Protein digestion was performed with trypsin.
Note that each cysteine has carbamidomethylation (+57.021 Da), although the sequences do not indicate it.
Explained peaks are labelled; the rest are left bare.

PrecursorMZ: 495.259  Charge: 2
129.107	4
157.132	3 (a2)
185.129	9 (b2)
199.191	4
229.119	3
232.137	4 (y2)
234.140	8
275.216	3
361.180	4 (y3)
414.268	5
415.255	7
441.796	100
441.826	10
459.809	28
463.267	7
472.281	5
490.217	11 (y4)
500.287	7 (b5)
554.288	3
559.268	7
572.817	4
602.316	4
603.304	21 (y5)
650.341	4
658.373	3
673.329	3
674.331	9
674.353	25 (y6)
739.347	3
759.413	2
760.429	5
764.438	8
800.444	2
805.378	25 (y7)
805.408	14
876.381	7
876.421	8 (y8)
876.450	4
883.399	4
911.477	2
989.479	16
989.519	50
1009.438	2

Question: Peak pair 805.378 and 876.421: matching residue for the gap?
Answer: Observed difference: 71.043. Matching residue: alanine (A). Residue mass: 71.037.

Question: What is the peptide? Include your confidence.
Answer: LAMALEEGR
Certainty: 99%

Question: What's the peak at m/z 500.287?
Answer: The ion b5 accounts for m/z 500.287: the first 5 residues (LAMAL), charge 1+.

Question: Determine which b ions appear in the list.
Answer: b2 and b5.

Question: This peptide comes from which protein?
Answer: Leucine aminopeptidase (A0A345G0S4), residues 174 to 182; number of other genes with the same peptide: 2.

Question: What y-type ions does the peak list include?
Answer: y2, y3, y4, y5, y6, y7 and y8.